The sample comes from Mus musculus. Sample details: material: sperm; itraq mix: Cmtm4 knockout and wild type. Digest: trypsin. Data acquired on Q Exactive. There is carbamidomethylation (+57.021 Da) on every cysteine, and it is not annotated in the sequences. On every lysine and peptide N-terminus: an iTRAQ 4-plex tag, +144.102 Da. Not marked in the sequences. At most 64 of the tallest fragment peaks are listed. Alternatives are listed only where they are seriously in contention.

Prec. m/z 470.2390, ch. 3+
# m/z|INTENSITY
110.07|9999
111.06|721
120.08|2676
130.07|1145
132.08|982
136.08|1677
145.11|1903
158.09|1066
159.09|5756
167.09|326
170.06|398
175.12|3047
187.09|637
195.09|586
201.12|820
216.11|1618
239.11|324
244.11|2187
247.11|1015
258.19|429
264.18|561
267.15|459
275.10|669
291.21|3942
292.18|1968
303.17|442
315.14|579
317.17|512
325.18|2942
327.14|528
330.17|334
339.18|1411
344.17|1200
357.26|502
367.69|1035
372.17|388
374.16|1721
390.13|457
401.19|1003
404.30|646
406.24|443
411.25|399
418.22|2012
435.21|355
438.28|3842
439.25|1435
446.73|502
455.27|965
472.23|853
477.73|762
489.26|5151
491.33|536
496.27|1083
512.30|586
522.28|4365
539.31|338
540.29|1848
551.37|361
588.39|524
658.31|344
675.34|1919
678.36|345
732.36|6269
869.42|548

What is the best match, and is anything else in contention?
FFTHGWAGWR (prob. 0.99)

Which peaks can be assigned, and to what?
m/z 110.07: H immonium
m/z 120.08: F immonium
m/z 145.11: tag ion
m/z 158.09: y1-NH3
m/z 159.09: W immonium
m/z 167.09: internal HG-CO
m/z 175.12: y1
m/z 195.09: internal HG
m/z 216.11: internal GW-CO
m/z 239.11: internal TH
m/z 244.11: internal GW
m/z 264.18: a1
m/z 292.18: b1
m/z 315.14: internal GWA
m/z 330.17: b4-H2O++
m/z 339.18: b4++
m/z 344.17: y2-NH3
m/z 367.69: b5++
m/z 372.17: internal GWAG
m/z 401.19: y3-NH3
m/z 411.25: a2
m/z 418.22: y3
m/z 435.21: y7++
m/z 439.25: b2
m/z 472.23: y4-NH3
m/z 489.26: y4
m/z 512.30: a3
m/z 522.28: b3-H2O
m/z 540.29: b3
m/z 658.31: y5-NH3
m/z 675.34: y5
m/z 732.36: y6
m/z 869.42: y7

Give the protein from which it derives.
A-kinase anchor protein 12 (Akap12, Q9WTQ5), residues 286 to 295.

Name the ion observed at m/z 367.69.
The ion observed at m/z 367.69 is b5++. It represents the first 5 residues (FFTHG), charge 2+.

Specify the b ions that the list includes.
b1, b2, b3, b4 and b5.

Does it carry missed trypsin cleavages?
No.